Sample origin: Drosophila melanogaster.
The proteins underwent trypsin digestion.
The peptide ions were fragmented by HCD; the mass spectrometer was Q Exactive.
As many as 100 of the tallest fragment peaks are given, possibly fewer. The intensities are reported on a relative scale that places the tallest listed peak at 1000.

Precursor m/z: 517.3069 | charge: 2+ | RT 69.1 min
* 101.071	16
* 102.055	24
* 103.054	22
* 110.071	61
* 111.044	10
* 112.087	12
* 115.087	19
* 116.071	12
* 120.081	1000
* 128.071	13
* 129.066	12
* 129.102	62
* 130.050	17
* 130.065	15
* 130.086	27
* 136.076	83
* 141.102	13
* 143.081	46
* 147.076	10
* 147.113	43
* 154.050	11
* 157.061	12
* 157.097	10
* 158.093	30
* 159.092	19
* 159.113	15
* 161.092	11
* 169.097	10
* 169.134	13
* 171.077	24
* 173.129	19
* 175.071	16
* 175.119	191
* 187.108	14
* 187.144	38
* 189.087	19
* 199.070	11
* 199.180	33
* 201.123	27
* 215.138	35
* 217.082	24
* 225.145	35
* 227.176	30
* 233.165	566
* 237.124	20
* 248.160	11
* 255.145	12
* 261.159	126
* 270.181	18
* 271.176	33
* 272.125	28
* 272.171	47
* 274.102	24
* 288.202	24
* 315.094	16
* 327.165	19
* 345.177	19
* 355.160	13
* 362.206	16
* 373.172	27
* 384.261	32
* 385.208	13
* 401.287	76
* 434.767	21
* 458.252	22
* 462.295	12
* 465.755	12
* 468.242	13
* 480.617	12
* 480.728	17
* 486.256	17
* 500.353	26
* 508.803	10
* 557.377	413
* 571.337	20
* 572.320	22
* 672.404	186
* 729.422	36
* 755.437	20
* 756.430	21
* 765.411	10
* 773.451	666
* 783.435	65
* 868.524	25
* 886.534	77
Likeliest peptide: FLTDGVLLR
Probability: 99%
Mods: none
Elemental formula: C48H80N12O13
Calculated monoisotopic mass: 1032.5968 Da
Precursor mass error: +2.4 ppm
Intensity explained: 78%
Bond coverage: 8 of 8
Protein: ATP-dependent RNA helicase DHX33 (ath, Q9VL25)
Residues: 163-171
Taxon: Drosophila melanogaster
Measured neutral mass: 1032.599 Da
Order not fixed by the main ion series: none
Labelled peaks:
175.119	y1
288.202	y2
401.287	y3
500.353	y4
557.377	y5
672.404	y6
773.451	y7
886.534	y8
261.159	b2
362.206	b3
158.093	y1-NH3
271.176	y2-NH3
384.261	y3-NH3
755.437	y7-H2O
756.430	y7-NH3
868.524	y8-H2O
434.767	y8-H2O++
233.165	a2
129.102	internal GV-CO
157.097	internal GV
187.144	internal LT-CO
189.087	internal TD-CO
199.070	internal TD-H2O
199.180	internal LL-CO
215.138	internal LT
217.082	internal TD
227.176	internal LL
270.181	internal GVL
272.125	internal DGV
274.102	internal TDG
373.172	internal TDGV
385.208	internal DGVL
112.087	R-NH3 immonium
120.081	F immonium